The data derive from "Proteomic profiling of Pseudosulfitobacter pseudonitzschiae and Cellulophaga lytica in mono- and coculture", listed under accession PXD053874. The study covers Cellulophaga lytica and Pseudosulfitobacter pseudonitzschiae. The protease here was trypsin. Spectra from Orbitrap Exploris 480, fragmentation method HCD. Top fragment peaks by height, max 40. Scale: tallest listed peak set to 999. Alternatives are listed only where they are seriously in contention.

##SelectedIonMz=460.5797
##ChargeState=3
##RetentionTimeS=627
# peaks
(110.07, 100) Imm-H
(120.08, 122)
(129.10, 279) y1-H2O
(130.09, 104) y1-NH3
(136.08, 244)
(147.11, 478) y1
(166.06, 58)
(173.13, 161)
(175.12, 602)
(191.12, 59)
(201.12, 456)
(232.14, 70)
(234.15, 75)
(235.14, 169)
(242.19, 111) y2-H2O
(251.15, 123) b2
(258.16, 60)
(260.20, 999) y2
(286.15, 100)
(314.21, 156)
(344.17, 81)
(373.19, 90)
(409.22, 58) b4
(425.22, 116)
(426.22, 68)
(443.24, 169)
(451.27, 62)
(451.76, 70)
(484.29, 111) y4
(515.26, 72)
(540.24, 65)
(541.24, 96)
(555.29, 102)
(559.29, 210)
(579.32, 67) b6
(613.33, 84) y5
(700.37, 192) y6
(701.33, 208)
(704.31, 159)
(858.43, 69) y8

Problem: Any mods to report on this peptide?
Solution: None to report.

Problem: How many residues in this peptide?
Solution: Residues: 13.

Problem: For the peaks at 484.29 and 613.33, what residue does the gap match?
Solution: The difference is 129.04, which corresponds to glutamate (E), residue mass 129.04.

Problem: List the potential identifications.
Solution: IHTGIGTSESHIK (90%)

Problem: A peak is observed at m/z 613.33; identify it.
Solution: The peak at m/z 613.33 comes from y5, that is, the last 5 residues (ESHIK), charge 1+.